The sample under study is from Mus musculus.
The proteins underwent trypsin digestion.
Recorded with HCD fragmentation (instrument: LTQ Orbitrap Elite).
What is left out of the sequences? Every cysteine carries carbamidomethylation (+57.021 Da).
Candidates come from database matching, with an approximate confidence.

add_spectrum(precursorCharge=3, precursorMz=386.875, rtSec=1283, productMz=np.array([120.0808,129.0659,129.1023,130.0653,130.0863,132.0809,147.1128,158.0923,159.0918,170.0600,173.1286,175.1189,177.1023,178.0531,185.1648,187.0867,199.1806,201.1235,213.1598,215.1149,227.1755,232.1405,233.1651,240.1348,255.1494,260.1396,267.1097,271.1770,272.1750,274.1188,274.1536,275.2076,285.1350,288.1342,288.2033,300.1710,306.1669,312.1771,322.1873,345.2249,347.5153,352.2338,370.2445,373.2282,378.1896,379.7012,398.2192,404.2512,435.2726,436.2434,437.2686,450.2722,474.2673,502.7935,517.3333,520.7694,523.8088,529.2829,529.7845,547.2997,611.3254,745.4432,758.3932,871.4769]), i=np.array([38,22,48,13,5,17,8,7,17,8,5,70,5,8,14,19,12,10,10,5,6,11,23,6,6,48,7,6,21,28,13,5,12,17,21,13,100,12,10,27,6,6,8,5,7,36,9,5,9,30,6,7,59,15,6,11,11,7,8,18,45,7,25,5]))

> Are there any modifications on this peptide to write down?
The answer is no.

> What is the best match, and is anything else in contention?
TWLFHEIGR (99%)

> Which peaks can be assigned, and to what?
306.1669 = y5++ | 175.1189 = y1 | 474.2673 = y4 | 260.1396 = a2 | 611.3254 = y5 | 120.0808 = imm F | 379.7012 = y6++ | 436.2434 = y7++ | 345.2249 = y3 | 758.3932 = y6 | 272.1750 = WL-CO internal | 288.1342 = b2 | 159.0918 = imm W | 300.1710 = WL internal | 285.1350 = FH internal | 520.7694 = y8-NH3++ | 232.1405 = y2 | 398.2192 = LFH internal | 529.7845 = y8++ M+1 | 267.1097 = HE internal | 529.2829 = y8++ | 158.0923 = y1-NH3 | 871.4769 = y7 | 215.1149 = y2-NH3

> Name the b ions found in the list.
b2.